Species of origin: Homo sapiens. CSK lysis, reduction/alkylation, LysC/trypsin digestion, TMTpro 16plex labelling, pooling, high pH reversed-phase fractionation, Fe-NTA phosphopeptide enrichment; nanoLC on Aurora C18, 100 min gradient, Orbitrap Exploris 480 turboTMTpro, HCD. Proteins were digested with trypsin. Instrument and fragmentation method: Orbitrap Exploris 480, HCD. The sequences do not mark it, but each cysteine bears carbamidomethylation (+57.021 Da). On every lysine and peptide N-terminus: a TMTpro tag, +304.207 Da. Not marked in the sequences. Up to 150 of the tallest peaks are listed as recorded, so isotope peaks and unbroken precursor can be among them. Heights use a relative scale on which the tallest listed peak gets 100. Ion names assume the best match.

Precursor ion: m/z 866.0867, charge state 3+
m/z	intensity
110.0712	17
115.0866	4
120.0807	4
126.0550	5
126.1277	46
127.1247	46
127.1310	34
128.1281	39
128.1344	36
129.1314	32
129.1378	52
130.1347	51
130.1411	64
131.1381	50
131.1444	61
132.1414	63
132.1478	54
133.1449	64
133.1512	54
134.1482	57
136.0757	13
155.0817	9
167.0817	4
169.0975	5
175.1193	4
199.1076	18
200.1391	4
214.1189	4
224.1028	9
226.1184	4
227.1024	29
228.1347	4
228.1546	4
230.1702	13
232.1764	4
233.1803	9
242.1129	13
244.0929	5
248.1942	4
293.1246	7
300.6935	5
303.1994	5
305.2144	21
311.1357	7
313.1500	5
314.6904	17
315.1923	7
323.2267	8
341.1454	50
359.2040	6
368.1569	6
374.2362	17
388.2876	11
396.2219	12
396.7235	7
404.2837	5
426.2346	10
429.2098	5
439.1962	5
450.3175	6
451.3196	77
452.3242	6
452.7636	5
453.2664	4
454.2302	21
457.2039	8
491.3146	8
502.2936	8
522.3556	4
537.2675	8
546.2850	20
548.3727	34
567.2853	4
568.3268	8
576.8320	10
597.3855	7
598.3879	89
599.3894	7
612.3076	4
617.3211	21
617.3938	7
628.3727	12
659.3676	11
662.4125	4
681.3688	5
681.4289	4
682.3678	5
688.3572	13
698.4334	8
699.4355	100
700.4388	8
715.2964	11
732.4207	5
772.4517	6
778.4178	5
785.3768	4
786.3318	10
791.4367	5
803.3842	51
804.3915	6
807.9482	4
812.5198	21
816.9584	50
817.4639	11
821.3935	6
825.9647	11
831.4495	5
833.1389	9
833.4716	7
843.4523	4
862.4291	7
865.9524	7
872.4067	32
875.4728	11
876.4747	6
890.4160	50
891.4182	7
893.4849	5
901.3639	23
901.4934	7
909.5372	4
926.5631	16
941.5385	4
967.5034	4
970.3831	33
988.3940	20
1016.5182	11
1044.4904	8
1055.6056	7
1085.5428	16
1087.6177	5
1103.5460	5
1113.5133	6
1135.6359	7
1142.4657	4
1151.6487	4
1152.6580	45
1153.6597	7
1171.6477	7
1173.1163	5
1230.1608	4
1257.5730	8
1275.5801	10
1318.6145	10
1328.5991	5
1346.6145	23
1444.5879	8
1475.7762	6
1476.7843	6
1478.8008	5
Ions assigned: y1 451.32; y2 598.39; y3 699.44; y4 812.52; y5 926.56; y6 1055.61; y7 1152.66; y7^2 576.83; b3 715.30; b4 786.33; b5 901.36; b6 988.39; b8 1142.47; b12 1444.59; y3-H2O 681.43; y5-NH3 909.54; y7-NH3 1135.64; b2-H3PO4 502.29; b3-H3PO4 617.32; b4-H3PO4 688.36; b5-H3PO4 803.38; b6-H3PO4 890.42; b6-H2O 970.38; b8-H3PO4 1044.49; b11-H3PO4 1275.58; b12-H3PO4 1346.61; int. PG 155.08; int. AP 169.10; int. PE-CO 199.11; int. NL-CO 200.14; int. SPG-H2O 224.10; int. GAP 226.12; int. PE 227.10; int. NL 228.13; int. SPG 242.11; int. QD 244.09; int. SGAP 313.15; int. PEN 341.15; int. PENL 454.23; int. PGSSGA 457.20; immonium F 120.08; whole tag 305.21; reporter ion 126.13; reporter ion 127.12; reporter ion 127.13; reporter ion 128.13; reporter ion 128.13; reporter ion 129.13; reporter ion 129.14; reporter ion 130.13; reporter ion 130.14; reporter ion 131.14; reporter ion 131.14; reporter ion 132.14; reporter ion 132.15; reporter ion 133.14; reporter ion 133.15; reporter ion 134.15; y1 isotope 452.32; y2 isotope 599.39; y3 isotope 700.44; b5-H3PO4 isotope 804.39; b6-H3PO4 isotope 891.42; y7 isotope 1153.66
First choice: S(ph)QDADSPGSSGAPENLTFK - 99%
Modifications: phosphorylation on S1
Chemical formula: C95[13C]14H173N24[15N]4O42P
Monoisotopic mass: 2595.2351 Da
Mass error: +1.2 ppm
Matched intensity: 71%
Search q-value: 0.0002
From protein: Afadin (AFDN, P55196)